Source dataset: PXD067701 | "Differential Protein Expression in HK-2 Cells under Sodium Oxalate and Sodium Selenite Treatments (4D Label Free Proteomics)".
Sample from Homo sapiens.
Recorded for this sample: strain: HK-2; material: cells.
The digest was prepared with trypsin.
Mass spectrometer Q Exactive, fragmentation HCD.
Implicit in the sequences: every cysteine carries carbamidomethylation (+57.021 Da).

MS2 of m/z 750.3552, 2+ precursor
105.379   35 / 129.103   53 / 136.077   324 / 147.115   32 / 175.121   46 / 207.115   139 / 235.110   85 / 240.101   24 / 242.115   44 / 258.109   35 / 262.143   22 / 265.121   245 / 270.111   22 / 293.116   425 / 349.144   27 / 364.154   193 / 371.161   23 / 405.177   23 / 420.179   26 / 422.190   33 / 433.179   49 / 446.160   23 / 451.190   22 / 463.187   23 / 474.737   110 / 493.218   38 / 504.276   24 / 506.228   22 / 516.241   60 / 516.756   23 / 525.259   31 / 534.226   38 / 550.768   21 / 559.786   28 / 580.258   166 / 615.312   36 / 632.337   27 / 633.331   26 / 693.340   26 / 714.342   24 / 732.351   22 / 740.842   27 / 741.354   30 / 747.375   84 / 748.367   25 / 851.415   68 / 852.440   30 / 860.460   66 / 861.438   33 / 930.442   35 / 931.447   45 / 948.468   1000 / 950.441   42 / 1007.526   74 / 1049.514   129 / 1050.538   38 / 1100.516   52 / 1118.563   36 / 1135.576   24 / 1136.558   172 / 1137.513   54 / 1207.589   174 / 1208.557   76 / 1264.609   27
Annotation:
m/z 175.121: y1 +R
m/z 422.190: y3 +SC
m/z 493.218: y4 +A
m/z 580.258: y5 +S
m/z 693.340: y6 +I
m/z 851.415: y8 +TG
m/z 948.468: y9 +P
m/z 474.737: y9 2+
m/z 1049.514: y10 +T
m/z 525.259: y10 2+
m/z 1136.558: y11 +S
m/z 1207.589: y12 +A
m/z 293.116: b2 +YE
m/z 364.154: b3 +A
m/z 451.190: b4 +S
m/z 732.351: y7-H2O
m/z 931.447: y9-NH3
m/z 516.756: y10-NH3 2+
m/z 433.179: b4-H2O
m/z 534.226: b5-H2O
m/z 265.121: a2
m/z 741.354: prec-H2O 2+
m/z 136.077: imm. Y
Candidate peptides:
1) YEASTPTGISASCR: 99%
Mods: only the fixed ones; Calculated monoisotopic mass: 1498.6722 Da; Explained intensity: 68%; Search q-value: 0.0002; Species: Homo sapiens; Neutral mass: 1498.696 Da; Order taken from the database: Y1-E2, T7-G8, S12-C13